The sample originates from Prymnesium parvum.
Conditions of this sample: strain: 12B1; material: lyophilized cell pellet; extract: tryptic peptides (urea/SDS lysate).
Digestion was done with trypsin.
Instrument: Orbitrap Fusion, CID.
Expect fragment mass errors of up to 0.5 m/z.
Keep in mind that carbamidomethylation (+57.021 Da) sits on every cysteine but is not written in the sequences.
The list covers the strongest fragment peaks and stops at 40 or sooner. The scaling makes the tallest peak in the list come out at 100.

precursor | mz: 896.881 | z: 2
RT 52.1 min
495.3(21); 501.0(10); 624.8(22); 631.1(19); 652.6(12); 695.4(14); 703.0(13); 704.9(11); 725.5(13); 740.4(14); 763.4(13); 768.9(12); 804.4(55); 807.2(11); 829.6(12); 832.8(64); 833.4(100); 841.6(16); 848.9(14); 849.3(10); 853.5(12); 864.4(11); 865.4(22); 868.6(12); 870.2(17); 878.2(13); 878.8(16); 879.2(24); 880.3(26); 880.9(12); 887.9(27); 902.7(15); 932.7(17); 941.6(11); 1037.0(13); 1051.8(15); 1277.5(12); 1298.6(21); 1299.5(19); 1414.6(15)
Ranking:
1. GAGPPN[Deamidated]GGGGFGGGGGGAYGDR: 80%
2. none of these: 20%
Ions assigned: [(695.4, "y7"), (1298.6, "y16"), (804.4, "y19 2+"), (832.8, "y20 2+"), (868.6, "y21 2+"), (495.3, "b6"), (849.3, "y10-NH3"), (853.5, "b11-NH3"), (887.9, "prec-H2O 2+"), (1299.5, "y16 iso1")]